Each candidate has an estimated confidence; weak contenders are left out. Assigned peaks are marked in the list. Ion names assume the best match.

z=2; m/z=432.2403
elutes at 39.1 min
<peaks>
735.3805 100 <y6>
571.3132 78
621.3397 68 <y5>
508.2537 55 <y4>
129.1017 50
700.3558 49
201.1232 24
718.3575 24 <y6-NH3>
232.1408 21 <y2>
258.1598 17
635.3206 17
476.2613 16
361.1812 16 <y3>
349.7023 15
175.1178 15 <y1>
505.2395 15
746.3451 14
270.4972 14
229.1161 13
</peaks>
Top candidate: KNLFEGR
Estimated confidence: 99%
Molecular formula: C38H62N12O11
Calculated mass: 862.4661 Da
Mass error: -0.1 ppm
Intensity explained: 48%
Cleavages seen: 6 of 6
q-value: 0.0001
Source protein: Paternally-expressed gene 3 protein (PEG3, Q9GZU2)
Taxon: Homo sapiens
Order not shown by the fragments: none

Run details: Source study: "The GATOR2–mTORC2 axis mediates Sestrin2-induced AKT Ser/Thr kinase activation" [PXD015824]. Species of origin: Homo sapiens. Conditions of this sample: strain: HepG2; material: cell lysate; extract: anti-Flag pull-down; time: 24 h after adenovirus. The protein sample was treated with trypsin for digestion. Instrument = Orbitrap Fusion; fragmentation = HCD.